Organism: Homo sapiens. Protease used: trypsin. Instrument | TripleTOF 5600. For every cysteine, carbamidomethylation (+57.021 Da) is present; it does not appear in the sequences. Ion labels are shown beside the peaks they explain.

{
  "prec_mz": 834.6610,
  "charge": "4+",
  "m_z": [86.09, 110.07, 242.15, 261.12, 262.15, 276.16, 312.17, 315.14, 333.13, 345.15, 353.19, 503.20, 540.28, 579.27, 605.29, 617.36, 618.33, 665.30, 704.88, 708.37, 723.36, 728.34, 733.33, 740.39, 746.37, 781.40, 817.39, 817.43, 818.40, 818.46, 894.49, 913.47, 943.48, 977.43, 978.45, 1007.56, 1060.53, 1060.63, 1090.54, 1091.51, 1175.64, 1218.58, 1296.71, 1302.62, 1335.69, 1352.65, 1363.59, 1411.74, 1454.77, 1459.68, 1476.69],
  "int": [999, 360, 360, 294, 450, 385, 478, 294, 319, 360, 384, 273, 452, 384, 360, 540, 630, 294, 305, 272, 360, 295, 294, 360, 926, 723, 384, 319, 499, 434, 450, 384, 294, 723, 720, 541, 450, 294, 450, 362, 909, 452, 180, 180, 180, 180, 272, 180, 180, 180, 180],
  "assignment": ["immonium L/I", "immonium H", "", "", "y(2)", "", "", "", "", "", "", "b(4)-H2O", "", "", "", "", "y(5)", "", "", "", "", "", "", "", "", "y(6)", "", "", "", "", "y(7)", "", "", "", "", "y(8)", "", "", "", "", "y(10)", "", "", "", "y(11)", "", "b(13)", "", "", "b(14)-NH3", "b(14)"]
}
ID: YYGHGANSPISTDLFTYLCPALLYQIDSR
Probability correct: 0.90
Other possibilities: none
Mods: only the fixed ones | Monoisotopic mass: 3334.5969 Da | Mass error: +5.4 ppm | Matched intensity: 30% | Bonds covered: 9 of 28 | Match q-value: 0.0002 | Protein: Zinc transporter ZIP10 (SLC39A10, Q9ULF5) | Organism: Homo sapiens | Order taken from the database: Y1-D13, F15-L18, P20-A21, Q25-D27, S28-R29